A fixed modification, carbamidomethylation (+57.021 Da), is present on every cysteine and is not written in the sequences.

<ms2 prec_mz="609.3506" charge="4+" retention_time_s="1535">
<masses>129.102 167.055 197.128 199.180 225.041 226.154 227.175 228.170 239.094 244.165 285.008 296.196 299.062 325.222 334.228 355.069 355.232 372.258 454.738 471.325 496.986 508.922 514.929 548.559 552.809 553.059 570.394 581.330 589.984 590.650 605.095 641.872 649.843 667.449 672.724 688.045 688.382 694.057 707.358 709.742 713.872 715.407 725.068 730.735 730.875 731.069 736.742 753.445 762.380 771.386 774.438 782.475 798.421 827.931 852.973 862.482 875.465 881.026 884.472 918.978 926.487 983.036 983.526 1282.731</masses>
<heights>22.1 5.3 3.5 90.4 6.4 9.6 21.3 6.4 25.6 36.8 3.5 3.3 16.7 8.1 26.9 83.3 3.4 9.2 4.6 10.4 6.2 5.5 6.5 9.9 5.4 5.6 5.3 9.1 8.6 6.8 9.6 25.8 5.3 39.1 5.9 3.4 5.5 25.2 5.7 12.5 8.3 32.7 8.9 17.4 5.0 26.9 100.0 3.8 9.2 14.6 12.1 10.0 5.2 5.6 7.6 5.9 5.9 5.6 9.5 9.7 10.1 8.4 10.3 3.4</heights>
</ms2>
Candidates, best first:
  LIQTM[Oxidation]RPPAKPSTSKDPVVKPK (confidence 90%)
PTMs: oxidation on M5
Chemical formula: C108H188N30O31S
Theoretical neutral mass: 2433.3778 Da
Precursor error: -1.8 ppm
Matched intensity: 56%
Source protein: ATP-dependent RNA helicase DHX8 (DHX8, Q14562)
Residues: 88-109
Neutral mass: 2433.373 Da
Assignments:
y1-H2O: 129.102
int(PV): 197.128
a2: 199.180
y2-H2O: 226.154
b2: 227.175
int(VK): 228.170
y2: 244.165
int(PVV): 296.196
int(VKP): 325.222
y6++: 334.228
b3: 355.232
y3: 372.258
y4: 471.325
y20++++: 552.809
y20++++ M+1: 553.059
y5: 570.394
b16+++: 589.984
precursor-NH3++++: 605.095
y12++: 641.872
y6: 667.449
b19+++: 688.382
y19+++: 694.057
y20+++: 736.742
y21+++: 774.438
y7: 782.475
b16-H2O++: 875.465
b16++: 884.472
y12: 1282.731

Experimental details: This sample is of Homo sapiens origin. The enzyme used for digestion was trypsin. Fragmentation used: HCD.